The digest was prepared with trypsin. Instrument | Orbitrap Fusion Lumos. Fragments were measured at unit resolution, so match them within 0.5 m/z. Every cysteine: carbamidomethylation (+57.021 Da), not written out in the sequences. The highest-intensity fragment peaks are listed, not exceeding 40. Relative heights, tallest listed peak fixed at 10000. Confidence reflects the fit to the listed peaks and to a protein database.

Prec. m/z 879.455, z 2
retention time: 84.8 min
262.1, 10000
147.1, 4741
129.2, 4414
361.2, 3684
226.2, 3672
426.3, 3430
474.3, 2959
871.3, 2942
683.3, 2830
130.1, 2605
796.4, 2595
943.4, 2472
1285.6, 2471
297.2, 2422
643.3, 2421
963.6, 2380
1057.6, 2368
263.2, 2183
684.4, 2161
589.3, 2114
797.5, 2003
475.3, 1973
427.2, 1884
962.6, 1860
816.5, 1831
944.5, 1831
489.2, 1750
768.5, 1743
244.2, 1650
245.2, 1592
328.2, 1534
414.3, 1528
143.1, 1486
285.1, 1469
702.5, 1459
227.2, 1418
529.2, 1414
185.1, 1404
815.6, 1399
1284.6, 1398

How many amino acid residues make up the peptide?
Residues: 16.

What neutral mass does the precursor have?
1756.895 Da = 2 × (m/z − 1.00728).

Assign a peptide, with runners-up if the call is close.
1. SGGTENHLFLLDLVDK	99%

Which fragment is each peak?
129.2  y1-H2O
147.1  y1
185.1  b3-NH3
244.2  y2-H2O
262.1  y2
285.1  b4-H2O
361.2  y3
414.3  b5-H2O
474.3  y4
529.2  b6-NH3
589.3  y5
683.3  b7
702.5  y6
796.4  b8
815.6  y7
943.4  b9
962.6  y8
1057.6  y9-H2O
1284.6  b12

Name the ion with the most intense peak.
m/z: 262.1 | Ion: y2 | Description: the last 2 residues (DK), charge 1+

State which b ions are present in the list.
b7, b8, b9 and b12.

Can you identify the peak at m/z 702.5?
You are looking at y6 at m/z 702.5, which corresponds to the last 6 residues (LDLVDK), charge 1+.